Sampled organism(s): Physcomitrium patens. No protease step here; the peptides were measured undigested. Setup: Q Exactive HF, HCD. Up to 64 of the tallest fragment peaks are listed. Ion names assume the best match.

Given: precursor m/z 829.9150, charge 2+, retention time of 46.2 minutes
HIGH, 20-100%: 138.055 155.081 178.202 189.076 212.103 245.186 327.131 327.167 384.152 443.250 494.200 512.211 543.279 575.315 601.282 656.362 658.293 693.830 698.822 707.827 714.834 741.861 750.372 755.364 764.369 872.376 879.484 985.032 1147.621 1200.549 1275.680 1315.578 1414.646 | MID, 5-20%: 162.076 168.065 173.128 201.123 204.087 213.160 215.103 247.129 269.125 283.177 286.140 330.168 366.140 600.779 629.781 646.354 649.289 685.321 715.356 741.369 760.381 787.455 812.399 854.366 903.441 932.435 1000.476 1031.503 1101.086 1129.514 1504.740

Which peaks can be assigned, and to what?
245.19 = y2 +LL, 787.46 = y7, 1147.62 = y11, 1275.68 = y13 +GA, 1504.74 = y16 +GGD, 155.08 = b2 +GP, 212.10 = b3 +G, 269.13 = b4 +G, 384.15 = b5 +D, 512.21 = b7 +GA, 872.38 = b11, 1000.48 = b12 +K, 1129.51 = b13 +E, 1200.55 = b14 +A, 600.78 = b14(2+), 1315.58 = b15 +D, 658.29 = b15(2+), 1414.65 = b16 +V, 707.83 = b16(2+), 764.37 = b17(2+) +L, 366.14 = b5-H2O, 494.20 = b7-H2O, 854.37 = b11-H2O, 649.29 = b15-H2O(2+), 698.82 = b16-H2O(2+), 755.36 = b17-H2O(2+), 213.16 = VL internal, 215.10 = DV internal, 286.14 = ADV internal, 327.13 = PGGD internal, 601.28 = b14(2+) M+1

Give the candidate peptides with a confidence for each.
{"GPGGDGASTTAKEADVLL": "99%"}

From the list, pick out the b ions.
b2, b3, b4, b5, b7, b11, b12, b13, b14, b15, b16 and b17.

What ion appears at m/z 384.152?
m/z 384.152 = b5; the first 5 residues (GPGGD), charge 1+.

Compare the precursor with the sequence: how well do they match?
m/z calculated: 829.9152. Resulting error: -0.3 ppm.

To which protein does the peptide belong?
Uncharacterized protein (LOC112272658, A0A2K1IX92), residues 95 to 112.